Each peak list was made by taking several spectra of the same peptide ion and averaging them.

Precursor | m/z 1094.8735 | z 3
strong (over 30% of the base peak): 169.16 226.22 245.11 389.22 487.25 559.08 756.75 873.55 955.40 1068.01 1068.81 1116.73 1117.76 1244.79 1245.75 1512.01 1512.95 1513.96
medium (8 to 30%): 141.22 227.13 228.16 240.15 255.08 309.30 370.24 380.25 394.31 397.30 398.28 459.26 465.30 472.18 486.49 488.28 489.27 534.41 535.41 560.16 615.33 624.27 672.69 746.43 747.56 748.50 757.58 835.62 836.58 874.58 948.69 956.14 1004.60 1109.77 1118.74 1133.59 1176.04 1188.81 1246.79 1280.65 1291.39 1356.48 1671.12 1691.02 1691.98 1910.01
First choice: TEDVQMNDSEPQPAASAPAVGAPALSTLHHLK
Estimated confidence: 90%
Mods: none
Molecular formula: C140H224N40O49S
Calculated monoisotopic mass: 3281.5987 Da
Intensity explained: 31%
Bond coverage: 10 of 31
Order taken from the database: T1-D8, S9-E10, P11-Q12, P13-A17, P18-A19, G21-A22, P23-A24, L25-L28, H30-K32
Peak identities: [(380.25, "y3-NH3"), (397.30, "y3"), (534.41, "y4"), (559.08, "y10²⁺"), (672.69, "y13²⁺"), (756.75, "y15²⁺"), (835.62, "y7 or y17²⁺"), (948.69, "y8"), (955.40, "y20²⁺"), (1068.01, "y22²⁺"), (1116.73, "y10"), (1117.76, "y10 iso1"), (1176.04, "y24²⁺"), (1244.79, "y12"), (1512.01, "y15")]

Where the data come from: Organism(s): Zea mays. Precursor fragmentation: HCD. MS2 resolution: low (0.5 m/z tolerance).